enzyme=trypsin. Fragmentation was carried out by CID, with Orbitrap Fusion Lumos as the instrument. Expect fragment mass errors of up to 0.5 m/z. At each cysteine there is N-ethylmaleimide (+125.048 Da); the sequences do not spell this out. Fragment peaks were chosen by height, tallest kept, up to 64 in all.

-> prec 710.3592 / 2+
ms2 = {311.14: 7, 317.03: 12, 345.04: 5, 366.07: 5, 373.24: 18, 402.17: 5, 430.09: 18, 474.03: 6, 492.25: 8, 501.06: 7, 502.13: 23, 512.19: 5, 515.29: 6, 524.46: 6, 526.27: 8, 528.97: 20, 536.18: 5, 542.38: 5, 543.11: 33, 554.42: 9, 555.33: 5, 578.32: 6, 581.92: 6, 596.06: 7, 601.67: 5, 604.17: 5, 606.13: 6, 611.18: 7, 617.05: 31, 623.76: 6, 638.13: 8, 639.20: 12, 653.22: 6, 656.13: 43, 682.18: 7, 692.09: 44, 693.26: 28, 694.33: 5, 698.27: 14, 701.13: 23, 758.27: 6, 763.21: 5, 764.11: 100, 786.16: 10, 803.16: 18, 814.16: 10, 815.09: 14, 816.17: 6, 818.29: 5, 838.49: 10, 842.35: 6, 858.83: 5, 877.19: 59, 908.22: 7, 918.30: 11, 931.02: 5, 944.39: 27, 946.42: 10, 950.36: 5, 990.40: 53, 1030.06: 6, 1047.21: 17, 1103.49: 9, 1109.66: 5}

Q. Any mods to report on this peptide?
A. Modifications to report: none.

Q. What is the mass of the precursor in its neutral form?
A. M = (m/z − 1.00728) × 2 = 1418.704 Da.

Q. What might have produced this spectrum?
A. NSDILIFDEPTR
Conf.: confident, 99%
Lower-ranked matches: n/a

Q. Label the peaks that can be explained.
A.
b3: 317.03
y3: 373.24
a4: 402.17
b4: 430.09
y4: 502.13
b5-NH3: 526.27
b5: 543.11
y5: 617.05
b6-H2O: 638.13
b6-NH3: 639.20
y11 2+: 653.22
b6: 656.13
precursor-H2O 2+: 701.13
y6: 764.11
b7-NH3: 786.16
b7: 803.16
y7: 877.19
b8: 918.30
y8: 990.40
b9: 1047.21
y9: 1103.49